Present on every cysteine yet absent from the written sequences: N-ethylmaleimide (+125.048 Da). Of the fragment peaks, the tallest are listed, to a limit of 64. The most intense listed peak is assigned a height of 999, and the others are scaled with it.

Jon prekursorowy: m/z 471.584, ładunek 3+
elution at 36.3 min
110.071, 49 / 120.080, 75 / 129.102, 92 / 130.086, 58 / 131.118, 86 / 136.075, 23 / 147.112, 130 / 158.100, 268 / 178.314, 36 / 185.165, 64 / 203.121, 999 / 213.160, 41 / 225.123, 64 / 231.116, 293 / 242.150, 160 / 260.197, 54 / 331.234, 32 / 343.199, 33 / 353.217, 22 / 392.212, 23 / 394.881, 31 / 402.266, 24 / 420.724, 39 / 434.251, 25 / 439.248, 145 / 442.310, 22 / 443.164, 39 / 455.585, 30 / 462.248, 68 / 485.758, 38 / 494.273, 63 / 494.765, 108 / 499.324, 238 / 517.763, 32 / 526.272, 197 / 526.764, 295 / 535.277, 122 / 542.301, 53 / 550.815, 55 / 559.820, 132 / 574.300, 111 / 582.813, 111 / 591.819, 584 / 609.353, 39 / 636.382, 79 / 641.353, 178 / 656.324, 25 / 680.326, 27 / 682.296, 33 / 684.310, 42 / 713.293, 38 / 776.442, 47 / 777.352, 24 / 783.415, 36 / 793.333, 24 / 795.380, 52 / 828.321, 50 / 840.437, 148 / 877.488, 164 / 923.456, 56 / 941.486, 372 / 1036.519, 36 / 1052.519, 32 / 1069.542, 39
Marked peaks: y1 +K (147.11), y2 +L (260.20), y3 +A (331.23), y4 +A (402.27), y5 +P (499.32), y6 +H (636.38), y7 +M[Oxidation] (783.42), y7^2 (392.21), y8 +G (840.44), y8^2 (420.72), y9 +T (941.49), y10 +Q (1069.54), y10^2 (535.28), y11^2 +L (591.82), y11^3 (394.88), y12^2 +V (641.35), b2 +MV (231.12), y1-H2O (129.10), y1-NH3 (130.09), y8-CH4SO (776.44), y9-CH4SO (877.49), y10-NH3 (1052.52), y10-H2O^2 (526.27), y10-NH3^2 (526.76), y11-CH4SO^2 (559.82), y11-H2O^2 (582.81), y12-CH4SO^2 (609.35), a2 (203.12), internal-VL-CO (185.17), internal-VL (213.16), internal-LQ (242.15), internal-LQT (343.20), internal-PAAL (353.22), immonium H (110.07)
Shortlist:
#1 MVLQTGM[Oxidation]HPAALK (0.99)
Chemical formula: C61H105N17O17S2; Explained intensity: 74%; Cleavages seen: 12 of 12; Order not fixed by the main ion series: none

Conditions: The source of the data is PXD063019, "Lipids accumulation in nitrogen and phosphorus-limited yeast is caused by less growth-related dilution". The study's record names Yarrowia lipolytica and Rhodotorula toruloides. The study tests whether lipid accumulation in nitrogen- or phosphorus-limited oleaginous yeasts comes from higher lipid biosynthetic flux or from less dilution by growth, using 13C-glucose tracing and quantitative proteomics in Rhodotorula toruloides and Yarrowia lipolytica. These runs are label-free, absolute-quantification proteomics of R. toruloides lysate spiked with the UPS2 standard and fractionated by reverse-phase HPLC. Conditions of this sample: strain: IFO0880; material: cells; method: label-free data-dependent acquisition, Orbitrap Fusion Lumos. Peptides were produced with trypsin as the protease. Spectra were acquired by HCD fragmentation.